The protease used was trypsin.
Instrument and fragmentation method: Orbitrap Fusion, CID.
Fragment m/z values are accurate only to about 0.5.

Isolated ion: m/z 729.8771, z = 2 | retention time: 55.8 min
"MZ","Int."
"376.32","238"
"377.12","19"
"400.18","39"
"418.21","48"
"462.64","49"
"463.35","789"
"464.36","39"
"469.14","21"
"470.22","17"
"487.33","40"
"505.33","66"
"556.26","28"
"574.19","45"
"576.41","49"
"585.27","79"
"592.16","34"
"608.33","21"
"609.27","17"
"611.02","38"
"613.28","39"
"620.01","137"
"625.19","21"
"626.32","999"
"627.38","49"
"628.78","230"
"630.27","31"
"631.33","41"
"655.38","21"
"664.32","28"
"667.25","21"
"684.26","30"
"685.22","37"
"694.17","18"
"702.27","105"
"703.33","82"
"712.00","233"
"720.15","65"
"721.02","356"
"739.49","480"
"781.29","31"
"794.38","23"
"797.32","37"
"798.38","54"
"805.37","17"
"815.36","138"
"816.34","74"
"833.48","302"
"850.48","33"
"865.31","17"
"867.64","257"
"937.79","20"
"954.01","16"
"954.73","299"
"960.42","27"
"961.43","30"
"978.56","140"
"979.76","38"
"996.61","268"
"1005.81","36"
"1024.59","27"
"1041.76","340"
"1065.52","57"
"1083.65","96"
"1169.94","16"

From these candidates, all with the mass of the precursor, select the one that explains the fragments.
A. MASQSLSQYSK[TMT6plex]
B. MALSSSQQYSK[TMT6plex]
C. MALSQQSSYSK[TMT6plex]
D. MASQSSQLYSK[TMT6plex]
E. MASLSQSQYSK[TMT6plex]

D, MASQSSQLYSK[TMT6plex]. b and y ions with a match: 14 for A, 8 for B, 9 for C, 18 for D and 10 for E.

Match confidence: very high, 99%
Peak annotations: y1 376.32, y2 463.35, y3 626.32, y4 739.49, y5 867.64, y6 954.73, y7 1041.76, y9(2+) 628.78, b4 418.21, b5 505.33, b8 833.48, b9 996.61, b10 1083.65, y7-NH3 1024.59, y9-H2O(2+) 620.01, b4-H2O 400.18, b5-H2O 487.33, b6-H2O 574.19, b7-H2O 702.27, b8-H2O 815.36, b9-H2O 978.56, b10-H2O 1065.52, precursor-H2O(2+) 721.02, y2 13C 464.36, y3 13C 627.38, b9-H2O 13C 979.76